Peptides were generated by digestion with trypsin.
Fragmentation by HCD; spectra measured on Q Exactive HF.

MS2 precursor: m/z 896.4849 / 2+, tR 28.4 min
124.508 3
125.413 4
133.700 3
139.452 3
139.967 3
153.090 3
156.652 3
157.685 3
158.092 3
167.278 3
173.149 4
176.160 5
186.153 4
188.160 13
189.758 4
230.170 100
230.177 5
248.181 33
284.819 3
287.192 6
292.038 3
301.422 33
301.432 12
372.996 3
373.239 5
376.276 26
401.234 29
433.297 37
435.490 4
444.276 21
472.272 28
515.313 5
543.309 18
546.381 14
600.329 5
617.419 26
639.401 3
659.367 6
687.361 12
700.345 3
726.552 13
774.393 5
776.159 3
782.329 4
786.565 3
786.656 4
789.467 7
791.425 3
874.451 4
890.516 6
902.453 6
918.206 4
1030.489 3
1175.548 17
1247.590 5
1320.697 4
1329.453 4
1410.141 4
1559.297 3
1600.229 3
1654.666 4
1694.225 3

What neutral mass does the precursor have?
1790.955 Da, which is the difference m/z − 1.00728 multiplied by 2.

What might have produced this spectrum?
[+229.1629]-GNAAGSSQTGDALGK[+229.1629], 99%

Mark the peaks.
376.28 = y1, 433.30 = y2, 546.38 = y3, 617.42 = y4, 789.47 = y6, 890.52 = y7, 1320.70 = y12, 287.19 = b1, 401.23 = b2, 472.27 = b3, 543.31 = b4, 600.33 = b5, 687.36 = b6, 774.39 = b7, 902.45 = b8, 1175.55 = b11, 373.24 = a2, 444.28 = a3, 515.31 = a4, 659.37 = a6, 230.17 = whole tag

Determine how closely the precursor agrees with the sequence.
Error in ppm: +1.3 (calculated m/z 896.4837).